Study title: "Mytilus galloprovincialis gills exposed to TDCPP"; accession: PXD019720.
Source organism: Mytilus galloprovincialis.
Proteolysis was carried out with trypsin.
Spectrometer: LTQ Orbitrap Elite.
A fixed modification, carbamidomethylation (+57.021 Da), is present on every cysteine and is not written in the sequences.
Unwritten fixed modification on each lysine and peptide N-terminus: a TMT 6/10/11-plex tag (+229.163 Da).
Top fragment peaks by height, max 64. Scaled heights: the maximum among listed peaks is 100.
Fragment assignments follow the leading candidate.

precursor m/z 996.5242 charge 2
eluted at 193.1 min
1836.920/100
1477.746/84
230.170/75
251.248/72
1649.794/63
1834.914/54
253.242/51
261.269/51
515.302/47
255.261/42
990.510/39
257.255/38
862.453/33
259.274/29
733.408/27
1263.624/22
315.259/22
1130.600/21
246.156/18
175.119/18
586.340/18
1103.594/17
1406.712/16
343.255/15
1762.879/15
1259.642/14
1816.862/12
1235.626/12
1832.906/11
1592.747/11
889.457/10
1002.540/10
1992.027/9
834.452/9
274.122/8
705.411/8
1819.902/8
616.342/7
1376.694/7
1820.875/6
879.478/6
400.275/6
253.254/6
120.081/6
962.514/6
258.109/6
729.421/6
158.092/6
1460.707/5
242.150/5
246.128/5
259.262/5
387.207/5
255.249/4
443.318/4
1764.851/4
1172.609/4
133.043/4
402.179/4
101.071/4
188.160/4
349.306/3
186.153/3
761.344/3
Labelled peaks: y(1) +R at 175.119 | y(2) +A at 246.156 | y(5) +LQE at 616.342 | y(6) +L at 729.421 | y(7) +C at 889.457 | y(8) +L at 1002.540 | y(9) +Q at 1130.600 | y(10) +E at 1259.642 | y(11) +F at 1406.712 | y(12) +A at 1477.746 | y(14) +GD at 1649.794 | b(1) +I at 343.255 | b(2) +G at 400.275 | b(3) +D at 515.302 | b(4) +A at 586.340 | b(5) +F at 733.408 | b(6) +E at 862.453 | b(7) +Q at 990.510 | b(8) +L at 1103.594 | b(9) +C at 1263.624 | y(1)-NH3 at 158.092 | a(1) at 315.259 | a(5) at 705.411 | a(6) at 834.452 | a(7) at 962.514 | a(9) at 1235.626 | int. QL at 242.150 | int. LC-CO at 246.128 | int. EQ at 258.109 | int. LC at 274.122 | int. LCL at 387.207 | int. QLC at 402.179 | imm. Q at 101.071 | imm. F at 120.081 | imm. C(cam) at 133.043 | whole tag at 230.170
Peptide matches:
- IGDAFEQLCLLQEAR, secure, 99%
Calculated monoisotopic mass: 1991.0349 Da; Explained intensity: 54%; Bond coverage: 12 of 14; Protein: Tektin (MGAL_10B039022, A0A8B6CY60); Measured neutral mass: 1991.034 Da